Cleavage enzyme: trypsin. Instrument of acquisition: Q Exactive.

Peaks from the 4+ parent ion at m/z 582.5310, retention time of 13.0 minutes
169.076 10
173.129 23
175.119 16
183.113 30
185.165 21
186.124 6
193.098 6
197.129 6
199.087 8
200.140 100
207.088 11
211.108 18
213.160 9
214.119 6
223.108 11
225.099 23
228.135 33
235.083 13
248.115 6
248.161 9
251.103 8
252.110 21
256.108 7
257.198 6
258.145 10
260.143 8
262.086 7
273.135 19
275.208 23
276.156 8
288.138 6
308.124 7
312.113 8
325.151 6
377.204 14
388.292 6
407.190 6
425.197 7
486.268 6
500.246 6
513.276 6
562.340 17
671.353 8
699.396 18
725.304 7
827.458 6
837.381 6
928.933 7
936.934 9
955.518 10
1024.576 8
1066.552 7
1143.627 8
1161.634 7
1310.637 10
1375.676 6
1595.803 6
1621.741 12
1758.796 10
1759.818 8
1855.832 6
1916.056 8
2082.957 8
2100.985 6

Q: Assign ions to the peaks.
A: 200.140 is a2, 211.108 is b2-NH3, 228.135 is b2, 257.198 is y2-H2O, 275.208 is y2, 325.151 is b3-NH3, 388.292 is y3, 425.197 is internal-HC[+71.0371]I, 562.340 is y4, 699.396 is y5, 827.458 is y6, 936.934 is y14^2+, 955.518 is y7, 1066.552 is y8-NH3, 1375.676 is y10, 1621.741 is y12, 1758.796 is y13, 1855.832 is y14-NH3, 2082.957 is y16-NH3

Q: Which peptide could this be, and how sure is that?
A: NLNINHMDYEQQQHC[+71.0371]IKK (confidence 90%)

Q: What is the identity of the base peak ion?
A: Peak m/z 200.140 -> a2: the first 2 residues (NL), charge 1+, minus CO.